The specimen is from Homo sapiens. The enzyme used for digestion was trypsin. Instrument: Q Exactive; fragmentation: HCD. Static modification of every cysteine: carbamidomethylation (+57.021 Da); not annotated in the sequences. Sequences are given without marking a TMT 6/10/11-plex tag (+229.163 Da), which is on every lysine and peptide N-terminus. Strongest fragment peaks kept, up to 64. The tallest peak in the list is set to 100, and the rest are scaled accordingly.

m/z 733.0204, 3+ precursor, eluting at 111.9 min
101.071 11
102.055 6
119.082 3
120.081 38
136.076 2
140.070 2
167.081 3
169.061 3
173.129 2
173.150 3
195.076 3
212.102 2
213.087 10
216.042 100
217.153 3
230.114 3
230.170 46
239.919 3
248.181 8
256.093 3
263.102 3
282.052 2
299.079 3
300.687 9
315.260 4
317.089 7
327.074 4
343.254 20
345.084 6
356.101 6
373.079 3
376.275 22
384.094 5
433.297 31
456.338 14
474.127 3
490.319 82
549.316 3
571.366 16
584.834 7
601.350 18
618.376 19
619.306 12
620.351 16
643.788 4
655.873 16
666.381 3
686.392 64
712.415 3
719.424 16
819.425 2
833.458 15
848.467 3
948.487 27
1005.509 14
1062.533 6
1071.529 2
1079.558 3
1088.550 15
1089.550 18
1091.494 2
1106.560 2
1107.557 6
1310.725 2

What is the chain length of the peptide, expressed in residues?
Its length is 15 residues.

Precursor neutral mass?
(m/z − 1.00728) × 3 = 2196.039 Da.

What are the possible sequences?
LLDDFDGTY[Phospho]ETQGGK
Estimated probability: 99%

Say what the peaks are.
216.04,immonium Y(ph)
490.32,y3
686.39,b4
230.17,whole tag
120.08,immonium F
433.30,y2
948.49,b6
376.28,y1
343.25,b1
618.38,y4
601.35,y4-NH3
1089.55,b8-H2O isotope
719.42,y5
571.37,b3
1088.55,b8-H2O
833.46,b5
1005.51,b7
456.34,b2
101.07,immonium Q
317.09,internal-TY[Phospho]-CO
345.08,internal-TY[Phospho]
102.06,immonium E
315.26,a1
327.07,internal-TY[Phospho]-H2O
848.47,y6
373.08,internal-Y[Phospho]E
230.11,internal-TQ
217.15,y2++
474.13,internal-TY[Phospho]E
263.10,internal-DF
1106.56,b8
1091.49,y7
212.10,internal-TQ-H2O
136.08,immonium Y

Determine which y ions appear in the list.
y1, y2, y3, y4, y5, y6 and y7.

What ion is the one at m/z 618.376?
That's y4 at m/z 618.376, in other words the last 4 residues (QGGK), charge 1+.

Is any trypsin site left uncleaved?
No.

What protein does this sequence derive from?
Ephrin type-A receptor 1 (EPHA1, P21709), residues 773 to 787.